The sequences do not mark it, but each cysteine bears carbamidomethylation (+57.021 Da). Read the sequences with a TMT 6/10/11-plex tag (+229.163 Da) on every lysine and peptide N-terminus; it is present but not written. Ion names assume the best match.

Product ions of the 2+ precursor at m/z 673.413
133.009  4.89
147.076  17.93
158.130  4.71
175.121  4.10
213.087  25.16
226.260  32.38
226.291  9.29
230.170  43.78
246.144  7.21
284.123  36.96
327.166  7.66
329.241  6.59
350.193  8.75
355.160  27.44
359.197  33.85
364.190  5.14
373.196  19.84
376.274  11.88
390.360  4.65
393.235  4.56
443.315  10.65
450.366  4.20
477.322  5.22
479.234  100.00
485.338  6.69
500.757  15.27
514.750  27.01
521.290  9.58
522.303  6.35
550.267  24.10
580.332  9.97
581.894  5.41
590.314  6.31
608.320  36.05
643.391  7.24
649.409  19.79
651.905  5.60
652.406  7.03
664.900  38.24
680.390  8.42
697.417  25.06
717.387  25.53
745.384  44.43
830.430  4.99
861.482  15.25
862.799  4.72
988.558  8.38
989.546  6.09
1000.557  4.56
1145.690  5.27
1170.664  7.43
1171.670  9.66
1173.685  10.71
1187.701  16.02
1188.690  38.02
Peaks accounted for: y1 = 376.274; y2 = 477.322; y4 = 649.409; y6 = 861.482; b1 = 329.241; b2 = 485.338; b4 = 697.417; y7-NH3 = 1000.557; b4-NH3 = 680.390; p-NH3++ = 664.900; cleaved tag = 230.170
Rank 1: VRPDATTK [95%]
Modified residues: only the fixed ones
Calculated monoisotopic mass: 1344.8131 Da
Intensity explained: 21%
Bond coverage: 5 of 7
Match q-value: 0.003
Protein: Nucleolar transcription factor 1 (UBTF, P17480)
Measured neutral mass: 1344.811 Da

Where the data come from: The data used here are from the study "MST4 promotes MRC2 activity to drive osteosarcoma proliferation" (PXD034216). Sample: Homo sapiens. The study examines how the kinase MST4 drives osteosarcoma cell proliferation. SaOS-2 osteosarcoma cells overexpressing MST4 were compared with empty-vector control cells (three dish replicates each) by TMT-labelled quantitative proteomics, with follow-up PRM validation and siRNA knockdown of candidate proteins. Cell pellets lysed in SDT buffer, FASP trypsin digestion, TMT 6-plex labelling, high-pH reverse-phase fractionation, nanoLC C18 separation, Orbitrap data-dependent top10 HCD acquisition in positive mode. Recorded for this sample: strain: SaOS-2; material: osteosarcoma cells; tmt mix: MST4 overexpression and empty vector control, three replicates each. Protease for the digest: trypsin. Tandem mass spectra were obtained on Orbitrap Fusion by means of HCD fragmentation.